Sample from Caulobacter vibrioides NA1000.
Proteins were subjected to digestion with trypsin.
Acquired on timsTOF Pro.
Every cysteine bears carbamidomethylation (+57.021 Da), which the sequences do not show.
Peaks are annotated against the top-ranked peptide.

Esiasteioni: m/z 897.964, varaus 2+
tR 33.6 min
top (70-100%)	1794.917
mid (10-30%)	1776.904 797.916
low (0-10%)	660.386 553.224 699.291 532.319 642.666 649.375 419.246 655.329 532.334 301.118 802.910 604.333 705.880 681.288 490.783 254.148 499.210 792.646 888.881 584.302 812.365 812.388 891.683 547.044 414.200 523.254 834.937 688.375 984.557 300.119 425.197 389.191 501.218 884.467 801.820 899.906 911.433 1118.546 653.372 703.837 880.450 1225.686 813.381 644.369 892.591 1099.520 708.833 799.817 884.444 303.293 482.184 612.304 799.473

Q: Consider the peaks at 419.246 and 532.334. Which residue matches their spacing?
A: That is a gap of 113.088, so it matches leucine or isoleucine (L/I) (residue mass 113.084).

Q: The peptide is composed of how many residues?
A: Residues: 16.

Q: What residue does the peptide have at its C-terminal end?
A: Arginine, R.

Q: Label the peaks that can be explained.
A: 419.246 is y3 +MLR | 532.334 is y4 +L | 660.386 is y5 +Q | 884.467 is y7 +SH | 705.880 is y12(2+) | 797.916 is y14(2+) +PS | 699.291 is b7 | 812.388 is b8 +I | 911.433 is b9 +V | 604.333 is y10-17(2+) | 482.184 is b5-18 | 553.224 is b6-18 | 681.288 is b7-18 | 1794.917 is prec

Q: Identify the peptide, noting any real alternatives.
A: EAPSDAQIVSHQLMLR
How sure: 99%
Other contenders: -

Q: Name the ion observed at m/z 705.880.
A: m/z 705.880 is y12(2+): the last 12 residues (DAQIVSHQLMLR), charge 2+.

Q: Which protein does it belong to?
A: Proline--tRNA ligase (proS, B8GWT1), residues 13 to 28.

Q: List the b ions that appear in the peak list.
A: b7, b8 and b9.